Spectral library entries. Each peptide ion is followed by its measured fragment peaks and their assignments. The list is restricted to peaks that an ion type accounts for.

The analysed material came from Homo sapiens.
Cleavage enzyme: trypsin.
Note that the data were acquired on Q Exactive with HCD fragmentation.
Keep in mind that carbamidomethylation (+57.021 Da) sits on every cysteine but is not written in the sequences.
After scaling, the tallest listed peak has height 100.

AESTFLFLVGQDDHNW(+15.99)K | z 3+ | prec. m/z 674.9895
102.055 : 38 = Imm-E
120.081 : 51 = Imm-F
129.102 : 9 = y1-18
147.112 : 6 = y1
161.092 : 4 = int. ST-28
171.076 : 8 = int. ST-18
173.092 : 100 = a2
189.087 : 5 = int. ST
201.087 : 63 = b2
221.128 : 7 = int. TF-28
233.164 : 29 = int. FL-28
249.123 : 10 = int. TF
261.159 : 49 = int. FL
270.108 : 7 = b3-18
288.119 : 5 = b3
318.144 : 30 = int. STF-18
331.176 : 9 = y2-18
336.155 : 17 = int. STF
349.186 : 5 = y2
360.227 : 4 = int. FLV
362.206 : 8 = int. TFL
371.155 : 5 = b4-18
374.243 : 9 = int. LFL
408.227 : 13 = int. FLF
449.238 : 12 = int. STFL
463.229 : 12 = y3
508.212 : 11 = y8^2
557.748 : 13 = y9^2
600.287 : 25 = y4
614.290 : 8 = y10^2
687.823 : 12 = y11^2
715.314 : 14 = y5
744.362 : 6 = y12^2
744.867 : 7 = y12^2 13C
830.339 : 15 = y6
940.388 : 4 = y7-18
941.375 : 5 = y7-17
958.397 : 7 = y7
997.409 : 10 = y8-18
998.398 : 14 = y8-17
1015.419 : 93 = y8
1096.482 : 5 = y9-18
1097.468 : 9 = y9-17
1114.487 : 53 = y9
1210.550 : 5 = y10-17
1227.572 : 31 = y10
1357.622 : 5 = y11-17
1374.642 : 20 = y11
1487.725 : 5 = y12
Assignment confidence: probable, 90%

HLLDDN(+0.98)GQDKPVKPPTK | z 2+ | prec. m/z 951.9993
110.071 : 11 = Imm-H
129.102 : 7 = y1-18
147.112 : 1 = y1
223.155 : 17 = a2
251.150 : 36 = b2
325.223 : 2 = int. KPV
345.213 : 9 = y3
346.223 : 9 = b3-18
364.233 : 6 = b3
424.255 : 9 = y4-18
442.265 : 100 = y4
453.317 : 1 = int. KPVK
479.260 : 9 = b4
570.360 : 10 = y5
594.285 : 8 = b5
709.311 : 13 = b6
766.480 : 23 = y7
779.895 : 4 = b14^2
826.925 : 12 = y15^2
878.945 : 4 = b16^2
883.466 : 6 = y16^2
894.395 : 6 = b8
894.573 : 17 = y8
942.992 : 17 = parent-18^2
991.405 : 2 = b9-18
1009.419 : 23 = b9
1009.609 : 3 = y9
1119.503 : 5 = b10-18
1137.515 : 24 = b10
1194.683 : 11 = y11
1309.708 : 8 = y12
1315.613 : 4 = b12-18
1333.634 : 13 = b12
1424.734 : 7 = y13
1443.718 : 4 = b13-18
1461.729 : 46 = b13
1539.757 : 9 = y14
1652.842 : 16 = y15
Assignment confidence: secure, 99%

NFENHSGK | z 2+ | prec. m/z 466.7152
102.055 : 10 = Imm-E
110.071 : 25 = Imm-H
120.081 : 91 = Imm-F
129.102 : 56 = y1-18
130.086 : 17 = y1-17
147.113 : 22 = y1
204.134 : 13 = y2
225.098 : 10 = int. HS
234.123 : 100 = a2
245.092 : 11 = b2-17
249.123 : 9 = int. FE-28
252.109 : 11 = int. NH
262.118 : 14 = b2
277.118 : 5 = int. FE
291.166 : 29 = y3
327.153 : 9 = y6-18^2
363.141 : 7 = int. ENH-18
381.151 : 13 = int. ENH
391.160 : 8 = b3
400.688 : 6 = y7-18^2
409.693 : 33 = y7^2
428.224 : 23 = y4
458.200 : 11 = parent-17^2
524.258 : 6 = y5-18
525.242 : 9 = y5-17
542.267 : 37 = y5
625.237 : 5 = b5-17
653.299 : 36 = y6-18
654.286 : 17 = y6-17
671.309 : 85 = y6
818.378 : 28 = y7
Assignment confidence: secure, 99%